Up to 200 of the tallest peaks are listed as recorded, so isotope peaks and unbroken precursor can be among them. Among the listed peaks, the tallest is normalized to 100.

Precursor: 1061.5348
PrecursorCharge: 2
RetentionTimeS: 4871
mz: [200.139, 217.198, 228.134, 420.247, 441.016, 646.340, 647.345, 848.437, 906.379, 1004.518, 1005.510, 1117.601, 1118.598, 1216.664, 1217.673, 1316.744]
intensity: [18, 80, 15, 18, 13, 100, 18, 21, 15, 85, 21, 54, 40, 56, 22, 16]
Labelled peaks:
| m/z | ion |
|---|---|
| 200.139 | a2 |
| 228.134 | b2 |
| 420.247 | y4 |
| 646.340 | y6 |
| 647.345 | y6 isotope |
| 848.437 | y8 |
| 906.379 | b8 |
| 1004.518 | y10 |
| 1117.601 | y11 |
| 1118.598 | y11 isotope |
| 1216.664 | y12 |
| 1217.673 | y12 isotope |
Ranking:
* NIDGDEYVVIGVTTPETATK, probability 90%
Theoretical neutral mass: 2121.0477 Da
Precursor mass error: +3.4 ppm
Explained intensity: 78%
Backbone bonds with an ion: 7 of 19
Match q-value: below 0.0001
Source protein: 5'-nucleotidase C-terminal domain-containing protein (IGS65_002255, A0AAX1K3E7)
Protein positions: 234-253
Protein's organism: Streptococcus mutans
Measured neutral mass: 2121.055 Da
Order not shown by the fragments: N1-I2, D3-V8, G11-V12, P15-E16, T17-K20

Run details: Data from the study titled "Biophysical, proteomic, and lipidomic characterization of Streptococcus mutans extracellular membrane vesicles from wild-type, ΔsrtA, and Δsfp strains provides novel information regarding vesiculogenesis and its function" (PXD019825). Species: Streptococcus mutans serotype C. The sample: material: cytoplasmic membrane; medium: Terleckyj defined medium; genotype: sfp deletion. The proteins underwent trypsin digestion. The mass spectrometer used for acquisition was Q Exactive HF.